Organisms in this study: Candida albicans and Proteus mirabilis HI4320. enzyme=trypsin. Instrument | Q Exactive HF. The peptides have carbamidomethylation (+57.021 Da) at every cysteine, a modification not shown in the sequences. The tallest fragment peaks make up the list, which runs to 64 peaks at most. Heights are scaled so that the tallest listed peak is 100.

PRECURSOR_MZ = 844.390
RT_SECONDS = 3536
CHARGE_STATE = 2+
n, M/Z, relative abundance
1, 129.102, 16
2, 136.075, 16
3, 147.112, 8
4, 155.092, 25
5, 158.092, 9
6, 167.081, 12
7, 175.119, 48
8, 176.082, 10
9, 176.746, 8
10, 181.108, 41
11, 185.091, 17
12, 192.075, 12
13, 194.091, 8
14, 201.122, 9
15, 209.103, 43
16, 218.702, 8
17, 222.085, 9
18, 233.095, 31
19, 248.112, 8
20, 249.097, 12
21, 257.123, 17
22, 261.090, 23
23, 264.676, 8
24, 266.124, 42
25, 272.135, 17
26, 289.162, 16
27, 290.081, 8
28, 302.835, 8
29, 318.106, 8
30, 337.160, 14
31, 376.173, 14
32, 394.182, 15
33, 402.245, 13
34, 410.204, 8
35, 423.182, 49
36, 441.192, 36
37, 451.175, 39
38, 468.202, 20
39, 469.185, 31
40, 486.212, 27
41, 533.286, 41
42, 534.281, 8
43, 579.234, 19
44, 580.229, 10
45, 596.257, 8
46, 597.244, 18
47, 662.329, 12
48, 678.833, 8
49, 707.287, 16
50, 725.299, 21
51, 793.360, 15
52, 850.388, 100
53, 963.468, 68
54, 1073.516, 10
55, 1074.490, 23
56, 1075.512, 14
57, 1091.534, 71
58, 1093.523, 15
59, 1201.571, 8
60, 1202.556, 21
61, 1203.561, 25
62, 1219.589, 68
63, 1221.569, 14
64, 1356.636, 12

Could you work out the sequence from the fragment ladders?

The neutral mass calculated from the precursor m/z 844.390 and charge 2+ is 1686.765 Da.

y ladder, read from the C-terminal end, beginning with water plus a proton (19.018):
y1 175.119: +156.101 = R
y2 289.162: +114.043 = N
y3 402.245: +113.083 = L/I
y4 533.286: +131.041 = M
y5 662.329: +129.043 = E
y6 793.360: +131.031 = M
y7 850.388: +57.028 = G
y8 963.468: +113.080 = L/I
y9 1091.534: +128.066 = Q
y10 1219.589: +128.055 = Q
y11 1356.636: +137.047 = H
The gap from the last y ion to the whole peptide (MH+) is 331.14, which corresponds to a gap of unknown composition

From the N-terminus, the b series, with one proton (1.007) as its origin:
b2 261.090: +260.083 = a gap (could be E + M, in either order)
b4 469.185: +208.095 = a gap (could be A + H, in either order)
b5 597.244: +128.059 = Q
b6 725.299: +128.055 = Q

Given the precursor mass, the b ion at 261.090 and the y ion at 1356.636 break bonds that are 71.05 apart: A

That gives <260.083>AHQQLGMEMLNR; these steps do not settle the rest. L stands for leucine or isoleucine, which have the same mass.

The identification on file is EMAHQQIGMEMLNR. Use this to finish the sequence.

The gap of 260.083 is EM, calculated 260.083.
The whole peptide comes to 1686.764 Da, against 1686.765 measured.

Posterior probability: 99%
Assignments: y1-17 (158.092); y1 (175.119); internal AH-28 (181.108); internal AH (209.103); a2 (233.095); internal QQ (257.123); b2 (261.090); internal HQ (266.124); y2-17 (272.135); y2 (289.162); internal AHQ (337.160); internal HQQ (394.182); y3 (402.245); a4 (441.192); b4-18 (451.175); internal MAHQ (468.202); b4 (469.185); y4 (533.286); b5-18 (579.234); b5 (597.244); y5 (662.329); y11(2+) (678.833); b6-18 (707.287); b6 (725.299); y6 (793.360); y7 (850.388); y8 (963.468); y9-18 (1073.516); y9 (1091.534); y10-18 (1201.571); y10-17 (1202.556); y10-17 M+1 (1203.561); y10 (1219.589); y11 (1356.636)